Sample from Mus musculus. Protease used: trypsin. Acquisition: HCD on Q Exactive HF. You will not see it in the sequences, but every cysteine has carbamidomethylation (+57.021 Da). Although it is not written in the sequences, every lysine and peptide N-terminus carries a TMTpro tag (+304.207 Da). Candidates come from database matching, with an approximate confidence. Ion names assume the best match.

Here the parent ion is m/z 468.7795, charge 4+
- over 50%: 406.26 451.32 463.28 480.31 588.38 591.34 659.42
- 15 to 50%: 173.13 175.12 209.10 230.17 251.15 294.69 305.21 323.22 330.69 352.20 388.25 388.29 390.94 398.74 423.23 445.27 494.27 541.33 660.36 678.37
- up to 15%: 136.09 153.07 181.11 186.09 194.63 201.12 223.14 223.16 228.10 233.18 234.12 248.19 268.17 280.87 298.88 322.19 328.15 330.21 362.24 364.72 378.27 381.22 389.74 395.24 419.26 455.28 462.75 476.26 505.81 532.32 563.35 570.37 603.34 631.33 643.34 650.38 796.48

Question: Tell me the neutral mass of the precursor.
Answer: (m/z − 1.00728) × 4 = 1871.089 Da.

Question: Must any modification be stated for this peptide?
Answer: None to report.

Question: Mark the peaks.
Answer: 451.32 y1, 588.38 y2, 294.69 y2^2+, 659.42 y3, 330.21 y3^2+, 796.48 y4, 398.74 y4^2+, 455.28 y5^2+, 505.81 y6^2+, 541.33 y7^2+, 406.26 b1, 463.28 b2, 591.34 b3, 678.37 b4, 570.37 y2-H2O, 532.32 y7-H2O^2+, 445.27 b2-H2O, 660.36 b4-H2O, 378.27 a1, 563.35 a3, 650.38 a4, 173.13 int SL-CO, 181.11 int HA-CO, 186.09 int GQ, 201.12 int SL, 209.10 int HA, 223.16 int LH-CO, 251.15 int LH, 322.19 int LHA, 352.20 int TLH, 423.23 int ATLH, 305.21 intact tag

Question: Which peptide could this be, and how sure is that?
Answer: TGQSLATLHAHK
Assignment confidence: 99%

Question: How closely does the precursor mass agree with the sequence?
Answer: The mass error is +0.8 ppm, as the calculated m/z is 468.7791.

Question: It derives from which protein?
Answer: pre-mRNA 3' end processing protein WDR33 (Wdr33, Q8K4P0), residues 277 to 288.